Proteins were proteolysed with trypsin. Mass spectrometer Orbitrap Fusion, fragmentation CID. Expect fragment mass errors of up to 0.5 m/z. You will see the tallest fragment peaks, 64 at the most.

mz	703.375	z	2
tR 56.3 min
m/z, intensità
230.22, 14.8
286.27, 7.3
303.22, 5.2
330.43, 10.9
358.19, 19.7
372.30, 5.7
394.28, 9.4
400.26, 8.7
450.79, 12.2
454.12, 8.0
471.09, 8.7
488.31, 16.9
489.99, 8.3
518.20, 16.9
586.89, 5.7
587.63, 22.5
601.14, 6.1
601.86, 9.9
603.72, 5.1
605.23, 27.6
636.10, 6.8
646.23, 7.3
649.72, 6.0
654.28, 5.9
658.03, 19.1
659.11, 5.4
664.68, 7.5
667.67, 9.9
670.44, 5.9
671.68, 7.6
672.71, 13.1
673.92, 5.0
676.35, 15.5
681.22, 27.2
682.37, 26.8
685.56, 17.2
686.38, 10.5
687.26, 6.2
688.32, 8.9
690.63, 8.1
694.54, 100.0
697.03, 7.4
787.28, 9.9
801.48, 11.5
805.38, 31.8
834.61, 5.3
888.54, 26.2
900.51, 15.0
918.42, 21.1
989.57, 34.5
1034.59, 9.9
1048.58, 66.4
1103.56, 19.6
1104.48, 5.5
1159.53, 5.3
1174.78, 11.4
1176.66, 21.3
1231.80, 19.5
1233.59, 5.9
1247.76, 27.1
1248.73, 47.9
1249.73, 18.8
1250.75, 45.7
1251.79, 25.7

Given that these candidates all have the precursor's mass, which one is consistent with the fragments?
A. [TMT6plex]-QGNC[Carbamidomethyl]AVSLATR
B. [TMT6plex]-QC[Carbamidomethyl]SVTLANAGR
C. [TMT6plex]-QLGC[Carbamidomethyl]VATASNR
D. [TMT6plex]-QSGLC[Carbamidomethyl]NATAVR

(B)
b and y ions matched in the spectrum: 4 for A, 15 for B, 6 for C and 3 for D.

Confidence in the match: firm, 99%
Fragment annotation:
ion	m/z
y3	303.22
y5	488.31
y6	601.14
y8	801.48
y9	888.54
y10	1048.58
b1	358.19
b2	518.20
b3	605.23
b5	805.38
b6	918.42
b7	989.57
b8	1103.56
b9	1174.78
b10	1231.80
y3-NH3	286.27
y4-NH3	400.26
b5-H2O	787.28
b6-H2O	900.51
a4	676.35
p-H2O^2+	694.54
b8 M+1	1104.48